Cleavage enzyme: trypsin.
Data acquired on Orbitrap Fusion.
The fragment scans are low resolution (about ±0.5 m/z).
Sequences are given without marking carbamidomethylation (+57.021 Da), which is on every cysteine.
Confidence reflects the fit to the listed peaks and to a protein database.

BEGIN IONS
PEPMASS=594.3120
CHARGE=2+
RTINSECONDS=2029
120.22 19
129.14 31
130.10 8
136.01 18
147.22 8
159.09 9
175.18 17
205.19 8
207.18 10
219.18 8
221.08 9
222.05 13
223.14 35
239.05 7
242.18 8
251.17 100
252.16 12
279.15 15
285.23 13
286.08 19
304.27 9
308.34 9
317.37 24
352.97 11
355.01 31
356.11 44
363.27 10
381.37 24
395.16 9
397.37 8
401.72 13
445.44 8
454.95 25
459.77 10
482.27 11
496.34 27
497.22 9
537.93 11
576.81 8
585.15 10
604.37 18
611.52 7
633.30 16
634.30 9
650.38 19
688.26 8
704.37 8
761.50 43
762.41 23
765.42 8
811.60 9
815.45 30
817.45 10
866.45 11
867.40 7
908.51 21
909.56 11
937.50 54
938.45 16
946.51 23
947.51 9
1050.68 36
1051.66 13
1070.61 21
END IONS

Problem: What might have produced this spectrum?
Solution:
* HLATDVTFGAR (secure, 99%)

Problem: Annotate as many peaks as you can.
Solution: b2+ 251.17; y9+ 937.50; y10+ 1050.68; a2+ 223.14; y6+ 650.38; immonium F 120.22; y1+ 175.18; y9+ iso1 938.45; y3-H2O+ 285.23; y10+ iso1 1051.66; y8+ 866.45; b3-H2O+ 304.27; y7+ 765.42